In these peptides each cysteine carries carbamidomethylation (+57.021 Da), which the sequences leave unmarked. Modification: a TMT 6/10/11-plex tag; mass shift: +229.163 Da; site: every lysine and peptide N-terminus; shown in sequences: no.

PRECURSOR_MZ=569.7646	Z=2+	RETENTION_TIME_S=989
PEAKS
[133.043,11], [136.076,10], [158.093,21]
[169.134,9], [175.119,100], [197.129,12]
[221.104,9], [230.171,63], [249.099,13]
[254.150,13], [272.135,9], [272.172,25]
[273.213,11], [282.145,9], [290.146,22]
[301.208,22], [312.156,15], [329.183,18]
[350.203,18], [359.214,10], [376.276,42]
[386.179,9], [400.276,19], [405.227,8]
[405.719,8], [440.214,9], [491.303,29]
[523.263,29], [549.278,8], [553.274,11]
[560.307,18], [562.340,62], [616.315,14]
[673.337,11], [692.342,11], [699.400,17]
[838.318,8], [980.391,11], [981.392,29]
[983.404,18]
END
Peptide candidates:
#1 AVCCEDR: 0.98
Modifications: only the fixed ones
Molecular formula: C41[13C]4H76N13[15N]O16S2
Backbone bonds with an ion: 5 of 6
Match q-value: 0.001
Measured neutral mass: 1137.515 Da
Stretches of unproven order: C4-E5
Peak identities: 175.119 y1, 230.171 intact tag, 301.208 b1, 290.146 y2, 158.093 y1-NH3, 400.276 b2, 560.307 b3, 273.213 a1, 133.043 C(cam) immonium, 272.135 y2-H2O, 838.318 y6

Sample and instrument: Sample species: Mus musculus. Recorded for this sample: material: spinal cord, Triton X-100 insoluble fraction; extract: 0.5% Triton X-100 insoluble fraction. Proteolysis was carried out with trypsin. The measurements were made on Orbitrap Fusion Lumos.